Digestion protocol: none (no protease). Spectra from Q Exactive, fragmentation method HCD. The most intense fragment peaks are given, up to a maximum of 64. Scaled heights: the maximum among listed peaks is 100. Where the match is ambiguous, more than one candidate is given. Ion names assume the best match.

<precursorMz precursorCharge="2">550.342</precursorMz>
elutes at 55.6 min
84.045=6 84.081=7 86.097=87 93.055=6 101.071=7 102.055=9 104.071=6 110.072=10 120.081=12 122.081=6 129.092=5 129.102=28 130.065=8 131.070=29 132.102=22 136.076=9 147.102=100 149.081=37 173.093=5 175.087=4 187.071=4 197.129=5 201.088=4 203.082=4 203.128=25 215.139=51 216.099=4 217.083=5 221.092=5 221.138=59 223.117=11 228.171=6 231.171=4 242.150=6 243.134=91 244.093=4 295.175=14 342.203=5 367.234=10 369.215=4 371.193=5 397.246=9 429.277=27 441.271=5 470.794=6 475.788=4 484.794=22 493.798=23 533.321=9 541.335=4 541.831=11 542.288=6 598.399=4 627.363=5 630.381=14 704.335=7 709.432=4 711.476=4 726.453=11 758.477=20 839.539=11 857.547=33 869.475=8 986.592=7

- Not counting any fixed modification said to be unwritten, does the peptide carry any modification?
  Negative.

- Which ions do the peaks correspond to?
  132.102: y(1) +L | 630.381: y(5) | 758.477: y(6) +K | 857.547: y(7) +V | 429.277: y(7)(2+) | 986.592: y(8) +E | 493.798: y(8)(2+) | 243.134: b(2) +LE | 342.203: b(3) +V | 598.399: b(5) +KK | 711.476: b(6) +L | 839.539: b(7) +Q | 484.794: b(8)(2+) +E | 371.193: y(3)-H2O | 475.788: b(8)-H2O(2+) | 215.139: a(2) | 541.335: precursor-H2O(2+) | 541.831: precursor-NH3(2+) | 228.171: int VK | 242.150: int LQ | 84.045: imm. E-H2O | 84.081: imm. K-NH3 | 86.097: imm. L/I | 101.071: imm. Q | 102.055: imm. E

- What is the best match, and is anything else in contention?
  1. LEVKKLQEL (confidence 99%)

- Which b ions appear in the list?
  b2, b3, b5, b6, b7 and b8.